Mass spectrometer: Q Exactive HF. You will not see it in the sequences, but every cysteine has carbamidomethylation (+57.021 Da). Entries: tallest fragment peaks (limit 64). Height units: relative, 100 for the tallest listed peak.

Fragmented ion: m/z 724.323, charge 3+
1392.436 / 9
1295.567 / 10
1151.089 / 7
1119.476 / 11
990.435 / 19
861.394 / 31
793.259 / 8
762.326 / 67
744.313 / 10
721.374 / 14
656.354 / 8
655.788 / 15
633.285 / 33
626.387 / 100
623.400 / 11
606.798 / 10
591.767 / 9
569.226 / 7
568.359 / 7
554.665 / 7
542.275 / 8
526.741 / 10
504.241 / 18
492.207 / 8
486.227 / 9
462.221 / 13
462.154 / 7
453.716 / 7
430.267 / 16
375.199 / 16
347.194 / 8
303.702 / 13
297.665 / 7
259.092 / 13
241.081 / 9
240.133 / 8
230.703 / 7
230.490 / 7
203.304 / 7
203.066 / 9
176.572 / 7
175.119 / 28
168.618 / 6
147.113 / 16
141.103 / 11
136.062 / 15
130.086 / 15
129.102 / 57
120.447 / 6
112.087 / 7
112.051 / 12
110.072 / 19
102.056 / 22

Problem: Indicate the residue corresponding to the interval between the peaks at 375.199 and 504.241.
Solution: The gap amounts to 129.042; the matching residue is glutamate (E) at residue mass 129.043.

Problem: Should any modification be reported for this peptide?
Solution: Yes, it carries phosphorylation on S3.

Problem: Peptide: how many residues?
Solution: 18 residues.

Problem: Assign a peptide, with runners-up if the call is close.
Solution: KRS(ph)VAVSDEEEVEEEAER, probability 0.95; or KRSVAVS(ph)DEEEVEEEAER, probability 0.05
Localization is not certain.

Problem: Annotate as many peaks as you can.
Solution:
  102.06 Imm-E
  112.09 Imm-R-NH3
  175.12 y1+
  203.07 internal-SD
  241.08 internal-EE-H2O
  259.09 internal-EE
  375.20 y3+
  462.22 b8++
  486.23 y4-H2O+
  504.24 y4+
  526.74 b9++
  542.28 b10-H3PO4++
  606.80 b11-H3PO4++
  623.40 b6-H3PO4+
  633.29 y5+
  655.79 b11++
  721.37 b6+
  744.31 y6-H2O+
  762.33 y6+
  861.39 y7+
  990.44 y8+
  1119.48 y9+